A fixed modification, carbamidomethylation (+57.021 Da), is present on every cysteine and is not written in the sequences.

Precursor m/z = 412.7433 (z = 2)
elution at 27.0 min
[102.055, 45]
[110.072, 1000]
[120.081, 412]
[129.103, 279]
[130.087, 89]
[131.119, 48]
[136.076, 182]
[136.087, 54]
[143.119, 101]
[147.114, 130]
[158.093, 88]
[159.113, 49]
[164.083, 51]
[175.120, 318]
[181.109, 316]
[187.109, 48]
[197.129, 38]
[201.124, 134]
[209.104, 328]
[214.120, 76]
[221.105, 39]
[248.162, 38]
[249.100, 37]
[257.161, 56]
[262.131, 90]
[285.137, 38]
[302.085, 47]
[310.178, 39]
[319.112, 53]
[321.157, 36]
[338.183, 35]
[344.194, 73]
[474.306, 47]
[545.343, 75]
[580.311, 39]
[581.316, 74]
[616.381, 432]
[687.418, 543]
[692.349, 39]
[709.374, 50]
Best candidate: HAAALSVR, probability 99%
Mods: none; Elemental formula: C35H61N13O10; Mass error: +6.8 ppm; Share of listed intensity explained: 65%; Bond coverage: 5 of 7; Taxon: Homo sapiens; Observed mass: 823.472 Da; Termini: one end was not made by the enzyme
Peak identities: immonium H (110.072) | y7 (687.418) | y6 (616.381) | b2 (209.104) | y1 (175.120) | a2 (181.109) | int LS (201.124) | b3-H2O (262.131) | y1-NH3 (158.093) | int AAA (214.120) | y5 (545.343) | y3-NH3 (344.194) | y2-NH3 (257.161) | int SV-CO (159.113) | int SV (187.109) | y4 (474.306)

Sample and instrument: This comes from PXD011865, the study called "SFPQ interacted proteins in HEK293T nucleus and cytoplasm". Source organism: Homo sapiens. Proteins were proteolysed with trypsin. Note that the data were acquired on LTQ Orbitrap Elite with HCD fragmentation.